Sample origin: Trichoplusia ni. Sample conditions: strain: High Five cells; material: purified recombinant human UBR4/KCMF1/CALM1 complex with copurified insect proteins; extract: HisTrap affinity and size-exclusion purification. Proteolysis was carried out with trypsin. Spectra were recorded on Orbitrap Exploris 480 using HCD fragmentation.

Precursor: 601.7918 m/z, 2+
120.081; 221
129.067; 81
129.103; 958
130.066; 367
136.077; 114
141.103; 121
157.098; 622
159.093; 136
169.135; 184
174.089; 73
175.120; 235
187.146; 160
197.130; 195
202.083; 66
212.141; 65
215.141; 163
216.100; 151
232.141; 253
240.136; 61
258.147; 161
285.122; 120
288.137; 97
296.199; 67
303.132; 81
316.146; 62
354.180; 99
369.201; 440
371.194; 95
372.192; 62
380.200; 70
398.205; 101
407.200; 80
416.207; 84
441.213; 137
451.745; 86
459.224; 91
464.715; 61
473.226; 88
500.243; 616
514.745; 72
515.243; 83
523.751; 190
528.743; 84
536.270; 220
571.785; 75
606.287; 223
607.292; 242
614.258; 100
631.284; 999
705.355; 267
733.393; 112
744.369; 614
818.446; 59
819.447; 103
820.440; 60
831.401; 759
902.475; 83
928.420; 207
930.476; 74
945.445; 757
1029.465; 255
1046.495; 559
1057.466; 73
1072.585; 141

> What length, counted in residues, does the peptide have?
It has 10 residues.

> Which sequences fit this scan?
1) (carb)-LTNSLMMHGR - 90%

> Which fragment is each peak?
- 175.120: y1
- 232.141: y2
- 369.201: y3
- 500.243: y4
- 631.284: y5
- 316.146: y5²⁺
- 744.369: y6
- 831.401: y7
- 416.207: y7²⁺
- 945.445: y8
- 473.226: y8²⁺
- 1046.495: y9
- 523.751: y9²⁺
- 157.098: b1
- 258.147: b2
- 372.192: b3
- 459.224: b4
- 614.258: y5-NH3
- 407.200: y7-H2O²⁺
- 928.420: y8-NH3
- 464.715: y8-NH3²⁺
- 1029.465: y9-NH3
- 240.136: b2-H2O
- 354.180: b3-H2O
- 441.213: b4-H2O
- 129.103: a1
- 174.089: int(NS-CO)
- 202.083: int(NS)
- 216.100: int(TN)
- 285.122: int(TNS-H2O)
- 303.132: int(TNS)

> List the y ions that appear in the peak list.
y1, y2, y3, y4, y5, y6, y7, y8 and y9.

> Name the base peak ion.
What appears at m/z 631.284 is y5, namely the last 5 residues (MMHGR), charge 1+.